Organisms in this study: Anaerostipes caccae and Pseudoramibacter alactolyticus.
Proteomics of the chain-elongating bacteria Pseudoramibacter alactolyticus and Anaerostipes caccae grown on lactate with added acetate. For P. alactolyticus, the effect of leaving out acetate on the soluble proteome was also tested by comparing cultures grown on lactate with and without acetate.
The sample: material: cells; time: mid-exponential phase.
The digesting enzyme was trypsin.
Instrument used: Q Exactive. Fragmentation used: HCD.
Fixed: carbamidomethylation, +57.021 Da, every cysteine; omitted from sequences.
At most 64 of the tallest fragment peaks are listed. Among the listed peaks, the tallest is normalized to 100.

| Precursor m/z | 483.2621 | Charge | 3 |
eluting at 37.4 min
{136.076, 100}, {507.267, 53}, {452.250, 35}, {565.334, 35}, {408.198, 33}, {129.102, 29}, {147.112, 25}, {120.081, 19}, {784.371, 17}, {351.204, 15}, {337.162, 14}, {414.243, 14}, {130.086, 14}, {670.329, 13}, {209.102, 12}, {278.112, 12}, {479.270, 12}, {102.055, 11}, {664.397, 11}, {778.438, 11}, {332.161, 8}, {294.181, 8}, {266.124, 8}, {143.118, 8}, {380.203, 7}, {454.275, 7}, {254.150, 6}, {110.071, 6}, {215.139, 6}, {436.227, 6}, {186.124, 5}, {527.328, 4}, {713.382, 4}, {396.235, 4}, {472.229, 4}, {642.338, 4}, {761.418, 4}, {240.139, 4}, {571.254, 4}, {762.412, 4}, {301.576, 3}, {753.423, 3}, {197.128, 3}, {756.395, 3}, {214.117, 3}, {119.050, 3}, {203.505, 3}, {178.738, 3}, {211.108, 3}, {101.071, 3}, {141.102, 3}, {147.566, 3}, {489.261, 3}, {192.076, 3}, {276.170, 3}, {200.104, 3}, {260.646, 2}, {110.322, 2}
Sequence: AHGAAVYNVLTGFK (confidence 99%)
Elemental formula: C67H102N18O18
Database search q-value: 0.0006
Protein match: phosphoglucomutase (alpha-D-glucose-1,6-bisphosphate-dependent) (HMP0721_1750, E6MIB5)
Organism: Pseudoramibacter alactolyticus
Stretches of unproven order: A1-H2
What each peak is: [(110.071, "imm(H)"), (120.081, "imm(F)"), (129.102, "y1-H2O"), (130.086, "y1-NH3"), (136.076, "imm(Y)"), (147.112, "y1"), (186.124, "NV-CO internal"), (197.128, "LT-H2O internal"), (200.104, "GAA internal"), (209.102, "b2"), (214.117, "NV internal"), (215.139, "LT internal"), (266.124, "b3"), (276.170, "y2-H2O"), (278.112, "YN internal"), (294.181, "y2"), (337.162, "b4"), (351.204, "y3"), (380.203, "a5"), (408.198, "b5"), (452.250, "y4"), (479.270, "a6"), (507.267, "b6"), (565.334, "y5"), (642.338, "a7"), (664.397, "y6"), (670.329, "b7"), (761.418, "y7-NH3"), (778.438, "y7"), (784.371, "b8")]